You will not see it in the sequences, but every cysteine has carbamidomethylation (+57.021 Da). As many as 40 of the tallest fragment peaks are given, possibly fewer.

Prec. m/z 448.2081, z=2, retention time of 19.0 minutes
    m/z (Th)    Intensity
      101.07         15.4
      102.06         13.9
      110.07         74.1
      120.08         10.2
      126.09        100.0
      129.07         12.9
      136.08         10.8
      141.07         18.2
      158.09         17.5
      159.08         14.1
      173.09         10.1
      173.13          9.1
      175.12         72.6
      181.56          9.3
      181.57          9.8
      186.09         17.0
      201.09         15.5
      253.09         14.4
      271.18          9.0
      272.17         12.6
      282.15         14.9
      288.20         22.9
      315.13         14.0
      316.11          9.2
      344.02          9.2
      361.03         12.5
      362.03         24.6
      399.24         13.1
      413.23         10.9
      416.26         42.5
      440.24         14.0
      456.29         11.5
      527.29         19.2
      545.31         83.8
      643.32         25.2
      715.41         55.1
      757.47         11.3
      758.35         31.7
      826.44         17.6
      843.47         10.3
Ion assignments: y1 at 175.12; y5 at 643.32; y6 at 758.35; b2 at 253.09; y1-NH3 at 158.09; immonium H at 110.07; immonium F at 120.08; immonium Y at 136.08
Candidate: HDYFTGR, 95%
Chemical formula: C40H54N12O12; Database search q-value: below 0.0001; Protein's organism: Saccharomyces cerevisiae

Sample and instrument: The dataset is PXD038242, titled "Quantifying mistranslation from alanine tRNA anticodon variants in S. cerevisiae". The biological source of the sample is Saccharomyces cerevisiae. Protein digestion was performed with trypsin. Spectra were recorded on Orbitrap Eclipse using HCD fragmentation.